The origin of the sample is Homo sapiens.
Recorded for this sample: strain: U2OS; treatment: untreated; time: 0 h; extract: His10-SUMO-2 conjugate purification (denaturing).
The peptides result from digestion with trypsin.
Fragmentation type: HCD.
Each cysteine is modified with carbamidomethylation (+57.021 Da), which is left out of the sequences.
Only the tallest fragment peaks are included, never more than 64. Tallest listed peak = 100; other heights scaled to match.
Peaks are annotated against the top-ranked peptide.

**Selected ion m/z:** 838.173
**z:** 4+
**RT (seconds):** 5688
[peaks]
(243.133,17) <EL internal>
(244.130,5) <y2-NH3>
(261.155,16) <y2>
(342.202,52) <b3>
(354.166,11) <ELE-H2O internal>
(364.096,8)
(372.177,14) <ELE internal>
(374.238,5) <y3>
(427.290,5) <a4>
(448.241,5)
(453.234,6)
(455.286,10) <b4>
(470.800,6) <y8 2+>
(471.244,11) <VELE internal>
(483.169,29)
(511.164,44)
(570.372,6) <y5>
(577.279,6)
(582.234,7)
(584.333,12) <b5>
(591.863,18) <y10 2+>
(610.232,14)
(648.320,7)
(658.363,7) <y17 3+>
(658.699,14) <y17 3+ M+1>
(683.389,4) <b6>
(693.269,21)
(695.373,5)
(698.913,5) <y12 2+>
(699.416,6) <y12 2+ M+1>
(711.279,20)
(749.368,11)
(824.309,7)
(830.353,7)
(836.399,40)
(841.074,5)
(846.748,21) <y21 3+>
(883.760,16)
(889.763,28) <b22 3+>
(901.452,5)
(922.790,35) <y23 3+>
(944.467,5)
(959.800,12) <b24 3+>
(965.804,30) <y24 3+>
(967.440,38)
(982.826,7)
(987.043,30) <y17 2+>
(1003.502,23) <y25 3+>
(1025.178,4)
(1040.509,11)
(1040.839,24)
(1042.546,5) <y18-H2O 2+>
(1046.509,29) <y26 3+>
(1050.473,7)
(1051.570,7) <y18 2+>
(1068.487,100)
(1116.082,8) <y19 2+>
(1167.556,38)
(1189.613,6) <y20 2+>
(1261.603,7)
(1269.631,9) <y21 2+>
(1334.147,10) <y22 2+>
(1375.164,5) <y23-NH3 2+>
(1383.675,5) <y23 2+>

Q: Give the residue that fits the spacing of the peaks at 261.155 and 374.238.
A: The distance between the peaks is 113.083, which fits the residue mass of leucine or isoleucine (L/I), 113.084.

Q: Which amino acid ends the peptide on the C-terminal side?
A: Lysine (K)

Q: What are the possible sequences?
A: LVELEVECM(ox)EEPNHLDVDLETRIPVINK (firm, 99%)

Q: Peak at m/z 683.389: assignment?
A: m/z 683.389 = b6; the first 6 residues (LVELEV), charge 1+.

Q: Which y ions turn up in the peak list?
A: y2, y3, y5, y8, y10, y12, y17, y18, y19, y20, y21, y22, y23, y24, y25 and y26.

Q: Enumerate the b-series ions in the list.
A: b3, b4, b5, b6, b22 and b24.